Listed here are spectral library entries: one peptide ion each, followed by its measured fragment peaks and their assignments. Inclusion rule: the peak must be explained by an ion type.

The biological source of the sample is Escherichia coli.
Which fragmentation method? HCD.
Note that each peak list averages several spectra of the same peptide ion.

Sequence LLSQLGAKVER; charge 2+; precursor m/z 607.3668
84.046 4 imm(E-H2O)
84.082 16 imm(K-NH3)
86.098 84 imm(L/I)
101.072 11 imm(Q)
112.088 3 imm(R-NH3)
175.120 29 y1
199.182 84 a2
200.141 4 internal-AK
201.125 14 internal-LS
216.100 29 internal-SQ
227.177 48 b2
229.121 6 internal-VE
296.199 4 b3-H2O
304.164 6 y2
314.210 8 b3
330.194 3 y6 2+
386.740 11 y7 2+
403.233 9 y3
424.259 9 b4-H2O
441.764 8 y8-H2O 2+
442.263 25 internal-LSQL
450.769 9 y8 2+
485.281 7 y9-H2O 2+
494.286 90 y9 2+
527.360 4 a5
531.330 11 y4
541.823 3 y10-H2O 2+
550.829 31 y10 2+
555.354 3 b5
598.370 10 p-H2O 2+
602.367 12 y5
642.361 4 y6-NH3
659.388 100 y6
755.448 3 y7-NH3
772.473 56 y7
883.506 5 y8-NH3
900.533 18 y8
970.540 8 y9-NH3
987.564 82 y9
1100.649 4 y10
Match probability: 0.99

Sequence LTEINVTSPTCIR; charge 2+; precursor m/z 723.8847
102.055 15 imm(E)
158.092 4 y1-NH3
175.119 26 y1
183.113 6 internal-VT-H2O
185.092 4 internal-SP
186.123 7 internal-NV-CO
187.144 22 a2
197.128 79 b2-H2O
201.123 10 internal-VT
203.102 5 internal-TE-CO
213.087 8 internal-TE-H2O
214.118 8 internal-NV
215.139 44 b2
225.123 12 internal-EI-H2O
228.134 13 internal-IN
231.097 16 internal-TE
243.133 8 internal-EI
288.202 4 y2
326.171 52 b3-H2O
339.166 8 internal-EIN-H2O
344.181 24 b3
357.177 6 internal-EIN
572.285 10 y5-NH3
589.312 24 y5
676.344 32 y6
777.392 100 y7
876.460 32 y8
973.477 8 y9-NH3
990.502 76 y9
1103.586 22 y10
1232.626 12 y11
Match probability: 0.99